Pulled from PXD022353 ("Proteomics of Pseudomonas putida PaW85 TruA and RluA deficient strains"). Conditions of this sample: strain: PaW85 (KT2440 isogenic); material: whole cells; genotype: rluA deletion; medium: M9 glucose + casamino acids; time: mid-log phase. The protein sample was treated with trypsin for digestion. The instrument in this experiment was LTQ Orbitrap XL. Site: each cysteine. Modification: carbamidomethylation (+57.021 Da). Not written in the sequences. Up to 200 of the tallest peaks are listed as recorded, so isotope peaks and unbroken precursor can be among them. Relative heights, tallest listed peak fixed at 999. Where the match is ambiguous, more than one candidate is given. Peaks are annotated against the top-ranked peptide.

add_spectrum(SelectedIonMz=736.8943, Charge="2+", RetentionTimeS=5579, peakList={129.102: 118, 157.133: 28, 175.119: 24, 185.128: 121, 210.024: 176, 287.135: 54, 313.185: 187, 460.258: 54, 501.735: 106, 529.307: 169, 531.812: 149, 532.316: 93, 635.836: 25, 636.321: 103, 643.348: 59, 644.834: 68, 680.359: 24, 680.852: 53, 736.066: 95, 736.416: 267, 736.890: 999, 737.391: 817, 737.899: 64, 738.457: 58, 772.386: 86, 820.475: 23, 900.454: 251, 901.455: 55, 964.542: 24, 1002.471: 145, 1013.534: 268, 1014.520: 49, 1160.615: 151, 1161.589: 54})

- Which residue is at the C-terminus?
  Lysine [K].

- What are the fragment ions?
  y4 (529.307); y5 (643.348); y6 (772.386); y7 (900.454); y8 (1013.534); y9 (1160.615); y10++ (644.834); y11++ (680.359); b2 (185.128); b3 (313.185); b4 (460.258); y1-H2O (129.102); y10-H2O++ (635.836); y10-NH3++ (636.321); a2 (157.133); prec++ (736.890); prec++ iso1 (737.391); prec++ iso2 (737.899); y7 iso1 (901.455)

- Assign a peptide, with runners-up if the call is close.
  LAQFLQENPERK (99%)

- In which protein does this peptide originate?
  OmpA family protein (PP_1502, Q88MR7), residues 164 to 175.

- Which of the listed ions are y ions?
  y4, y5, y6, y7, y8, y9, y10 and y11.

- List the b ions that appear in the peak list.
  b2, b3 and b4.